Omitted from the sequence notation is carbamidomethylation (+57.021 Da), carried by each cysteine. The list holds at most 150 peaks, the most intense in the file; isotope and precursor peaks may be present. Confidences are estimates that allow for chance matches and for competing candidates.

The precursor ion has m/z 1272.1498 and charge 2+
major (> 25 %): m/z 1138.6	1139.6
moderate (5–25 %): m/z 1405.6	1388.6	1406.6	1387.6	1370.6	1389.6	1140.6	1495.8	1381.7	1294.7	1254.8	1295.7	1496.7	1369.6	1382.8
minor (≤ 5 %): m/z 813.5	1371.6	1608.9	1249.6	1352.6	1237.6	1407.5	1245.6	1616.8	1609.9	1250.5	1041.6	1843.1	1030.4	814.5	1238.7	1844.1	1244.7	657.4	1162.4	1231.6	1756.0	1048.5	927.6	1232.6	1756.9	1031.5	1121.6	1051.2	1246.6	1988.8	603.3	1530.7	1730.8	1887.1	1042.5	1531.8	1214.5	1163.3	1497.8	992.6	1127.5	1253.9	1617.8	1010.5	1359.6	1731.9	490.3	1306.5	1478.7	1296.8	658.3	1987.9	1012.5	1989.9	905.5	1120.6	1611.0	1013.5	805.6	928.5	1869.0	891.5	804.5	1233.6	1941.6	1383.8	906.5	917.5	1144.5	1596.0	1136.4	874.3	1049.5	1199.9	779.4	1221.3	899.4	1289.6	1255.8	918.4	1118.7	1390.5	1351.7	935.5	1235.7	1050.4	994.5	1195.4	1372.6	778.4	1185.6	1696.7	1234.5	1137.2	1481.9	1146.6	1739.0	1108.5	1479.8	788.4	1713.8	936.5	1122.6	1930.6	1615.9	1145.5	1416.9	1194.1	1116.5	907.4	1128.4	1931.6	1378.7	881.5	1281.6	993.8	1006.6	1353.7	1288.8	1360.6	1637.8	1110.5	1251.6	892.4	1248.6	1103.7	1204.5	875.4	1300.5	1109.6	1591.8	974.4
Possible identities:
1. GVDGDLGSSFLNSGVPNNPLLELTK (confidence 0.99)
Chemical formula: C111H179N29O39; Theoretical neutral mass: 2542.2915 Da; Precursor mass error: -2.5 ppm; Share of listed intensity explained: 68%; Cleavages seen: 11 of 24; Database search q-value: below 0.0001; Neutral mass: 2542.285 Da; Order not fixed by the main ion series: G1-S8, P19-K25
Peak identities:
y7	813.5
y7 M+1	814.5
y8	927.6
y8 M+1	928.5
b11-H2O	1030.4
b11-H2O M+1	1031.5
y9	1041.6
y9 M+1	1042.5
b11	1048.5
b11 M+1	1049.5
y10	1138.6
y10 M+1	1139.6
b12	1162.4
b12 M+1	1163.3
b13-H2O	1231.6
y11	1237.6
y11 M+1	1238.7
b13	1249.6
b13 M+1	1250.5
y12	1294.7
y12 M+1	1295.7
y13	1381.7
y13 M+1	1382.8
b15-H2O	1387.6
b15-NH3	1388.6
b15-NH3 M+1	1389.6
b15	1405.6
b15 M+1	1406.6
y14	1495.8
y14 M+1	1496.7
y15	1608.9
y15 M+1	1609.9
b17	1616.8
b17 M+1	1617.8
y16	1756.0
y16 M+1	1756.9
y17	1843.1
y17 M+1	1844.1

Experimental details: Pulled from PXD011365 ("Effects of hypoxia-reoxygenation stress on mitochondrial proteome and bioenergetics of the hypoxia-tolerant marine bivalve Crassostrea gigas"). organism=Magallana gigas. Experimental condition: material: gill mitochondria; extract: phosphoprotein-enriched mitochondrial proteins. Protease used: trypsin. Low-resolution MS/MS; allow 0.5 m/z on fragment masses.